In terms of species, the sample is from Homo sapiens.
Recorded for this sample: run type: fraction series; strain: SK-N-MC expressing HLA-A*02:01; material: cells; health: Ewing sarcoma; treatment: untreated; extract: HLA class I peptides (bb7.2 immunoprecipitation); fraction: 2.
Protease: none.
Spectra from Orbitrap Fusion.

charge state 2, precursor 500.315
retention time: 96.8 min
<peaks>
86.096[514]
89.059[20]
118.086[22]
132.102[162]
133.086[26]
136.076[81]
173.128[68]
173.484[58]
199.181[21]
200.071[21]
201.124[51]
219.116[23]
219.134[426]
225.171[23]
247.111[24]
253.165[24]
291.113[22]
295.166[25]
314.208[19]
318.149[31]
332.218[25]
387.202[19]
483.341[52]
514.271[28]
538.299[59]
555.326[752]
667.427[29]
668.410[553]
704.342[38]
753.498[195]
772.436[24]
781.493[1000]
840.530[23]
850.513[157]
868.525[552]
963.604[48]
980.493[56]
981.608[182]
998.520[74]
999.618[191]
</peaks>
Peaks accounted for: 132.102: y1 +L | 219.134: y2 +S | 332.218: y3 +L | 555.326: b5 | 668.410: b6 +I | 781.493: b7 +L | 868.525: b8 +S | 201.124: y2-18 | 314.208: y3-18 | 253.165: b2-17 | 538.299: b5-17 | 850.513: b8-18 | 753.498: a7 | 840.530: a8 | 999.618: parent | 86.096: imm. L/I
ID: RLLGDILSL (85%); or AVRLDLISI (15%)
Different peptides fit this precursor.
Mods: none
Bond coverage: 4 of 8
Organism: Homo sapiens